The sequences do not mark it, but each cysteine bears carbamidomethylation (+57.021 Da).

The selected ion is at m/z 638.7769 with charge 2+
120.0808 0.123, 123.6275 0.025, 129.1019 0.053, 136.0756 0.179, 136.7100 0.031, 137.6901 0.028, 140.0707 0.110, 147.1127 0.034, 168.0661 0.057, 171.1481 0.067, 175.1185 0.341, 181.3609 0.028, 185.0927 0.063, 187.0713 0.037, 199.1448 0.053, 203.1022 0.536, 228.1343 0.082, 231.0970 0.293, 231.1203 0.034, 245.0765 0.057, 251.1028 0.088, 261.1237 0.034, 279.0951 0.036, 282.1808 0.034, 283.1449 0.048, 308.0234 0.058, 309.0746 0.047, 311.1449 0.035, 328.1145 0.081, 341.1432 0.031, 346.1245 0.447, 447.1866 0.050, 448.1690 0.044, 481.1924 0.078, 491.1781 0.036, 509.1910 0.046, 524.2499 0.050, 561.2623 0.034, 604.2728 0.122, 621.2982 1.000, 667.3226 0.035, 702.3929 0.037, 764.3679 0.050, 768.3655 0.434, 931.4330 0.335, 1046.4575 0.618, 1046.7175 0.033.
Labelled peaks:
y5	621.2982
y8	1046.4575
a2	203.1022
b3	346.1245
y6	768.3655
y1	175.1185
y7	931.4330
b2	231.0970
imm(Y)	136.0756
imm(F)	120.0808
y5-17	604.2728
internal-DY-28	251.1028
b3-18	328.1145
a4	481.1924
internal-ED	245.0765
internal-PYAD	447.1866
y4	524.2499
b4	509.1910
internal-AD	187.0713
b4-18	491.1781
internal-DY	279.0951
internal-PY	261.1237
Match: TEDYFPYADR
Assignment confidence: near certain
Modified residues: none | Precursor error: -1.2 ppm | Intensity explained: 81% | Bonds covered: 6 of 9 | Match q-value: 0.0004 | Precursor neutral mass: 1275.539 Da | Order not fixed by the main ion series: T1-E2, Y7-D9

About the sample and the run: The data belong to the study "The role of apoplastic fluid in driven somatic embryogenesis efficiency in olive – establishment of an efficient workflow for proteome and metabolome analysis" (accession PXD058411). The sample derives from Olea europaea subsp. europaea. Proteins were cut into peptides with trypsin. Spectra from Orbitrap Exploris 240.